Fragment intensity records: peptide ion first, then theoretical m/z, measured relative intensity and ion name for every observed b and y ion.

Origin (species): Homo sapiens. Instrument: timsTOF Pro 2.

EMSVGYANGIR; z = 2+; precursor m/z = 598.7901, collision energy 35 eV
348.122	100 (b3+)
693.368	46 (y6+)
750.389	65 (y7+)
849.458	85 (y8+)
936.490	50 (y9+)
1022.461	78 (b10+)

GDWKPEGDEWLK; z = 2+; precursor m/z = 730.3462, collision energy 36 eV
359.135	68 (b3+)
446.276	41 (y3+)
487.230	95 (b4+)
575.319	69 (y4+)
690.346	42 (y5+)
713.325	49 (b6+)
747.367	39 (y6+)
876.410	50 (y7+)
973.463	100 (y8+)
1101.557	60 (y9+)
1200.496	40 (b10+)

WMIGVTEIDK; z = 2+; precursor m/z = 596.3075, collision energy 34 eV
504.266	100 (y4+)
587.301	41 (b5+)
605.314	61 (y5+)
761.404	50 (y7+)
874.488	33 (y8+)
1005.529	39 (y9+)

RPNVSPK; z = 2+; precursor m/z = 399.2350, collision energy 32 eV
244.166	85 (y2+)
254.161	100 (b2+)
368.204	53 (b3+)
467.272	62 (b4+)
554.305	28 (b5+)

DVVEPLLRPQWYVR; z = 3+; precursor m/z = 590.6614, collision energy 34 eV
215.103	15 (b2+)
274.187	58 (y2+)
314.171	70 (b3+)
424.724	91 (y6++)
443.214	50 (b4+)
502.775	77 (y7++)
510.298	27 (b9++)
559.317	87 (y8++)
615.859	36 (y9++)
623.330	38 (y4+)
664.385	100 (y10++)
728.907	76 (y11++)
778.441	57 (y12++)
848.441	77 (y6+)

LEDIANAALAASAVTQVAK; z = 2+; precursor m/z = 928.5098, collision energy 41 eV
317.218	31 (y3+)
358.161	77 (b3+)
445.277	31 (y4+)
471.245	31 (b4+)
542.282	10 (b5+)
546.325	100 (y5+)
645.393	28 (y6+)
656.325	12 (b6+)
716.430	31 (y7+)
727.362	77 (b7+)
798.399	59 (b8+)
803.462	57 (y8+)
874.499	85 (y9+)
911.483	20 (b9+)
945.536	100 (y10+)
982.520	10 (b10+)
1053.557	36 (b11+)
1058.620	18 (y11+)
1129.658	70 (y12+)
1140.589	20 (b12+)
1200.695	29 (y13+)
1314.738	12 (y14+)
1385.775	31 (y15+)

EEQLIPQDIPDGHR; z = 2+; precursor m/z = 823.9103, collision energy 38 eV
387.151	100 (b3+)
500.235	50 (b4+)
613.319	60 (b5+)
809.390	35 (y7+)
1034.501	33 (y9+)
1472.702	8 (b13+)

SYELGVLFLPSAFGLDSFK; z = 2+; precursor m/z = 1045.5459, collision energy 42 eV
251.103	100 (b2+)
380.145	63 (b3+)
493.229	46 (b4+)
496.240	30 (y4+)
550.251	35 (b5+)
609.324	20 (y5+)
649.319	49 (b6+)
666.346	47 (y6+)
762.403	36 (b7+)
909.472	91 (b8+)
1022.556	48 (b9+)
1068.536	31 (y10+)
1181.620	9 (y11+)
1328.688	17 (y12+)
1441.773	32 (y13+)